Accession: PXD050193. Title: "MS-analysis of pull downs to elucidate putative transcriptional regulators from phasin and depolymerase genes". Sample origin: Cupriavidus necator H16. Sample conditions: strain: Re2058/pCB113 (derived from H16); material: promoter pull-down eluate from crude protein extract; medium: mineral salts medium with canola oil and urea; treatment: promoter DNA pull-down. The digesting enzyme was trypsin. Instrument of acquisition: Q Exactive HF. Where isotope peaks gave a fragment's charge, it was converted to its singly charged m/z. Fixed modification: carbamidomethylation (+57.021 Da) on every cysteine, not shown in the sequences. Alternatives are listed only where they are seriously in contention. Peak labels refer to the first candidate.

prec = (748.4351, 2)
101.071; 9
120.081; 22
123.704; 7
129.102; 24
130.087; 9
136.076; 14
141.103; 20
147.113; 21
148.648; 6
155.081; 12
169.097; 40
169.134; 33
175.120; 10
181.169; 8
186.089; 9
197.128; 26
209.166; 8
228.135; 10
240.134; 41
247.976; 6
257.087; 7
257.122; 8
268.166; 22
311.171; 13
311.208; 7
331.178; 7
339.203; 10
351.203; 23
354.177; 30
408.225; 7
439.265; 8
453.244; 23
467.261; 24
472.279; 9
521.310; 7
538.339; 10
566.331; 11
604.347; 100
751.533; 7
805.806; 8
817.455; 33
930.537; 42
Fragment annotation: y1 (147.11), y3 (351.20), y6 (604.35), y9 (817.46), y10 (930.54), b2 (197.13), b3 (268.17), b4 (339.20), b5 (453.24), b6 (566.33), y1-H2O (129.10), y1-NH3 (130.09), a2 (169.13), a4 (311.21), a6 (538.34), PA-CO internal (141.10), PG internal (155.08), PA internal (169.10), AN internal (186.09), NI internal (228.14), PAA internal (240.13), GGVP internal (311.17), PAAN internal (354.18), PAANI internal (467.26), immonium F (120.08)
ID: VPAANIIGGVPGVGFK - 99%
Mods: none; Explained intensity: 82%; Backbone bonds with an ion: 9 of 15; Protein's organism: Cupriavidus necator; Precursor neutral mass: 1494.856 Da; Residues whose order the peaks leave open: V1-P2, G8-V10, P11-V13, G14-F15